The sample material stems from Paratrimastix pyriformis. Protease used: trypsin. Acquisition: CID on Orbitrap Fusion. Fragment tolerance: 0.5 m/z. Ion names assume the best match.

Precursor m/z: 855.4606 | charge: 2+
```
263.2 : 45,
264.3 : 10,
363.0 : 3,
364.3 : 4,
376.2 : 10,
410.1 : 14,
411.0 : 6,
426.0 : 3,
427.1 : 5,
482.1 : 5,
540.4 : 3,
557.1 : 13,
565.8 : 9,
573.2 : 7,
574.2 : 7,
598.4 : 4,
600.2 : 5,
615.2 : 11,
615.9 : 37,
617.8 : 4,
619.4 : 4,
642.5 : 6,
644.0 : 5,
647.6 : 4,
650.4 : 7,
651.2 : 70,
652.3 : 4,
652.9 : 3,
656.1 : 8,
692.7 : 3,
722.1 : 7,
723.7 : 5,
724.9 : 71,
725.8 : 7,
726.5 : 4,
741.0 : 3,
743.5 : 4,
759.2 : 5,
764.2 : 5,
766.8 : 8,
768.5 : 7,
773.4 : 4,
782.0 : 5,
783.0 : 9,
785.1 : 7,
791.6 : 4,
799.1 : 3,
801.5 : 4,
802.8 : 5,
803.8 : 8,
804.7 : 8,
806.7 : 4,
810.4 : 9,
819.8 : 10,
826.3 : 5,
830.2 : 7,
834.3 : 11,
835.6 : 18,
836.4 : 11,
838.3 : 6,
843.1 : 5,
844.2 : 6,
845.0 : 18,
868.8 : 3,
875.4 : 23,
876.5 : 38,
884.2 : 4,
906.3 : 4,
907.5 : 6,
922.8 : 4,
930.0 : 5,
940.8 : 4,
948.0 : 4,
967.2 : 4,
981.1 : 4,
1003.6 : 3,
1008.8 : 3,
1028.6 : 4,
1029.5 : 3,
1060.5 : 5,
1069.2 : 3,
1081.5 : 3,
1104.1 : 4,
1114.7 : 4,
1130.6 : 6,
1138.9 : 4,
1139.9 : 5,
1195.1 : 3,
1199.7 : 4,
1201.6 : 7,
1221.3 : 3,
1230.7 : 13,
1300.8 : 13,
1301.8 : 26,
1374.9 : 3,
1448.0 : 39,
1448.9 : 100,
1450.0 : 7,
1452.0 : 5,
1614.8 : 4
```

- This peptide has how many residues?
  14 amino acid residues.

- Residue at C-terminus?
  Phenylalanine, symbol F.

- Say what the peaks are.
  651.2 y6, 263.2 y2, 1448.0 b12, 875.4 b6, 835.6 y8, 410.1 y3, 1300.8 b11, 836.4 y8 M+1, 1130.6 b9, 652.3 y6 M+1, 619.4 b3

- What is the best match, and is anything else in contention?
  [TMT6plex]-EIFNAAPSAVAFPF (98%)

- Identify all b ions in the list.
  b3, b6, b9, b11 and b12.

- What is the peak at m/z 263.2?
  The identity of the m/z 263.2 peak is y2: the last 2 residues (PF), charge 1+.